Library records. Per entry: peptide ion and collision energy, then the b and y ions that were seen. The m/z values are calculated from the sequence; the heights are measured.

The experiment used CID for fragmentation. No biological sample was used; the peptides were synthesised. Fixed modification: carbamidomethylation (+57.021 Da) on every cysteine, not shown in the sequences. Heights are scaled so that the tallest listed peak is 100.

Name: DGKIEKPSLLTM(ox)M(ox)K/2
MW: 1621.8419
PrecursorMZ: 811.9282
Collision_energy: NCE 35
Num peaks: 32
294.148 2 y2
301.151 6 b3
414.235 27 b4
428.219 2 y7++
428.232 2 b8++
441.184 4 y3
476.746 1 y8++
540.793 1 y9++
541.316 1 b10++
542.231 8 y4
543.277 37 b5
605.315 1 y10++
655.315 8 y5
661.857 7 y11++
665.358 5 b12++
671.372 33 b6
725.904 10 y12++
738.875 15 b13++
754.415 100 y13++
768.399 7 y6
768.425 7 b7
855.431 5 y7
855.457 5 b8
952.484 86 y8
968.541 8 b9
1080.579 28 y9
1081.625 28 b10
1182.673 8 b11
1209.622 26 y10
1322.706 12 y11
1329.708 4 b12
1476.744 1 b13

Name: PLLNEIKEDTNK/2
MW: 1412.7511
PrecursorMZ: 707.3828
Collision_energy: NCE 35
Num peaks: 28
211.144 15 b2
261.156 7 y2
324.228 17 b3
362.203 42 y3
404.750 1 b7++
424.230 2 y7++
438.271 13 b4
469.271 1 b8++
477.230 24 y4
488.751 2 y8++
545.772 10 y9++
567.314 33 b5
602.314 100 y10++
606.273 43 y5
634.330 13 b11++
658.856 39 y11++
680.398 30 b6
734.368 54 y6
808.493 12 b7
847.452 55 y7
937.535 14 b8
976.495 29 y8
1052.562 64 b9
1090.537 64 y9
1153.610 11 b10
1203.622 39 y10
1267.653 10 b11
1316.706 3 y11

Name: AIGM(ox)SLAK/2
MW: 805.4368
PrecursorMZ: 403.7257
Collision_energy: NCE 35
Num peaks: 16
147.113 2 y1
185.128 19 b2
218.150 3 y2
242.150 1 b3
283.154 1 y5++
311.665 2 y6++
331.234 1 y3
368.207 8 y7++
389.185 2 b4
418.266 2 y4
476.217 1 b5
565.301 2 y5
589.301 2 b6
622.323 100 y6
660.339 2 b7
735.407 1 y7

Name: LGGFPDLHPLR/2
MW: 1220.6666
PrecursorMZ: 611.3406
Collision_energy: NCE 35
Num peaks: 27
171.113 1 b2
175.119 1 y1
228.134 7 b3
288.203 1 y2
318.203 2 y5++
375.203 7 b4
385.256 34 y3
419.216 1 b8++
424.243 32 y7++
467.743 1 b9++
472.255 1 b5
497.777 8 y8++
522.315 18 y4
524.285 1 b10++
526.288 10 y9++
554.799 16 y10++
587.282 5 b6
635.399 17 y5
700.366 5 b7
750.426 6 y6
837.425 30 b8
847.478 100 y7
934.478 1 b9
994.547 1 y8
1047.562 4 b10
1051.568 2 y9
1108.590 1 y10

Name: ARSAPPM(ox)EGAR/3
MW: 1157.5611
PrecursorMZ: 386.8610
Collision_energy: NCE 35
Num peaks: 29
152.092 1 y3++
158.092 1 b3++
175.119 8 y1
193.611 1 b4++
216.614 1 y4++
228.146 6 b2
242.137 24 b5++
246.156 3 y2
290.131 1 y5++
290.664 35 b6++
303.178 21 y3
315.178 10 b3
338.658 16 y6++
364.181 100 b7++
386.215 2 b4
387.184 2 y7++
422.703 3 y8++
428.703 23 b8++
432.220 59 y4
466.219 10 y9++
483.267 11 b5
492.732 19 b10++
544.269 2 y10++
579.255 13 y5
580.320 4 b6
676.308 11 y6
727.356 1 b7
773.361 1 y7
844.398 1 y8

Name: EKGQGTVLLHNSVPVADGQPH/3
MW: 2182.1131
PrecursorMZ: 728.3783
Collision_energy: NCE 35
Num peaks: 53
222.116 1 b4++
253.130 7 y2
258.145 1 b2
277.122 1 y5++
301.151 1 b6++
315.166 1 b3
362.175 1 y7++
381.188 1 y3
407.227 1 b8++
410.701 15 y8++
438.210 8 y4
443.225 1 b4
460.235 1 y9++
500.246 1 b5
503.751 1 y10++
532.298 4 b10++
553.237 3 y5
560.773 1 y11++
589.320 7 b11++
601.294 1 b6
624.274 15 y6
629.302 7 y12++
632.836 7 b12++
682.370 53 b13++
700.362 1 b7
742.386 2 y14++
780.431 3 b15++
791.920 2 y15++
813.446 3 b8
815.949 2 b16++
820.395 100 y8
842.444 1 y16++
870.955 8 y17++
873.463 11 b17++
901.973 2 b18++
919.463 5 y9
926.531 4 b9
934.984 1 y18++
963.495 22 y19++
966.003 16 b19++
1006.495 6 y10
1014.529 2 b20++
1027.542 1 y20++
1063.589 1 b10
1120.538 5 y11
1177.632 1 b11
1257.597 1 y12
1264.664 1 b12
1363.733 4 b13
1370.681 1 y13
1460.786 1 b14
1483.765 1 y14
1582.834 1 y15

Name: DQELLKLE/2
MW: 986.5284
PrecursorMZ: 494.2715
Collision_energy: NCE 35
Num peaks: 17
148.060 13 y1
244.093 39 b2
261.145 43 y2
308.207 1 y5++
364.203 2 b6++
373.135 28 b3
389.239 74 y3
420.745 10 b7++
436.758 7 y7++
486.219 47 b4
502.324 59 y4
599.304 52 b5
615.408 57 y5
727.398 32 b6
744.450 100 y6
840.483 48 b7
872.509 1 y7

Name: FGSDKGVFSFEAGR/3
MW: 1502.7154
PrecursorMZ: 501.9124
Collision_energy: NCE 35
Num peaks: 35
152.092 1 y3++
175.119 6 y1
205.097 13 b2
216.614 3 y4++
232.140 14 y2
268.129 2 b5++
290.148 29 y5++
292.129 2 b3
303.178 62 y3
333.664 26 y6++
346.174 5 b7++
407.156 42 b4
407.198 42 y7++
419.708 21 b8++
432.220 100 y4
463.224 27 b9++
485.243 16 y9++
535.251 2 b5
536.759 15 b10++
549.291 4 y10++
579.289 48 y5
592.273 22 b6
601.280 49 b11++
606.804 7 y11++
636.798 12 b12++
650.320 64 y12++
665.309 5 b13++
666.321 58 y6
678.831 42 y13++
691.341 33 b7
813.389 6 y7
838.409 25 b8
925.441 19 b9
1072.510 2 b10
1201.552 1 b11

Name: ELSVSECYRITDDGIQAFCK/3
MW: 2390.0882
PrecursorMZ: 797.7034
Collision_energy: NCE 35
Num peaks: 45
243.134 2 b2
263.128 1 y4++
307.143 12 y2
327.157 2 y5++
330.166 2 b3
383.699 3 y6++
412.210 6 y7++
429.234 4 b4
454.212 16 y3
516.266 5 b5
525.249 25 y4
527.237 3 y9++
562.756 4 b9++
577.761 9 y10++
619.298 7 b10++
634.303 5 y11++
645.309 2 b6
653.308 44 y5
669.822 8 b11++
712.354 29 y12++
727.335 5 b12++
766.392 17 y6
784.849 6 b13++
813.359 3 b14++
823.413 20 y7
869.901 7 b15++
873.901 37 y14++
933.931 9 b16++
938.422 60 y15++
938.440 60 y8
968.403 2 b8
1031.472 27 y17++
1042.983 8 b18++
1053.467 28 y9
1074.988 100 y18++
1122.999 6 b19++
1124.504 3 b9
1154.515 17 y10
1237.588 1 b10
1267.599 6 y11
1338.636 1 b11
1423.700 1 y12
1453.663 1 b12
1568.690 1 b13
1586.763 1 y13

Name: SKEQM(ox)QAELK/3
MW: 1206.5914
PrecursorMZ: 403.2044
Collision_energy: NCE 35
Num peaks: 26
147.113 12 y1
173.092 2 b3++
195.123 2 y3++
216.134 34 b2
230.642 4 y4++
260.197 71 y2
294.671 6 y5++
310.639 59 b5++
345.177 15 b3
368.189 37 y6++
374.668 48 b6++
389.239 49 y3
410.187 3 b7++
432.218 11 y7++
460.277 100 y4
473.235 24 b4
474.708 30 b8++
496.740 59 y8++
531.250 14 b9++
560.787 21 y9++
588.335 69 y5
620.271 9 b5
735.371 5 y6
748.329 6 b6
819.367 3 b7
948.409 3 b8

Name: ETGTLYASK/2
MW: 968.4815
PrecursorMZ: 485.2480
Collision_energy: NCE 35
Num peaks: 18
147.113 3 y1
231.098 3 b2
234.145 19 y2
288.119 1 b3
291.168 1 y5++
305.182 43 y3
341.692 1 y6++
370.203 8 y7++
389.167 1 b4
468.245 100 y4
502.251 3 b5
581.329 50 y5
665.314 2 b6
682.377 3 y6
736.351 2 b7
739.398 15 y7
823.383 3 b8
840.446 1 y8

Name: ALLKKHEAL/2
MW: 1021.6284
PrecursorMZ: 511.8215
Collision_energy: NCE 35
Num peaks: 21
185.128 20 b2
203.139 4 y2
298.213 8 b3
299.171 1 y5++
332.182 3 y3
346.234 2 b6++
363.219 6 y6++
410.756 47 b7++
419.761 79 y7++
426.307 4 b4
446.274 100 b8++
469.241 34 y4
476.303 19 y8++
554.402 24 b5
597.336 23 y5
691.461 3 b6
725.430 33 y6
820.504 14 b7
838.515 26 y7
891.541 1 b8
951.599 1 y8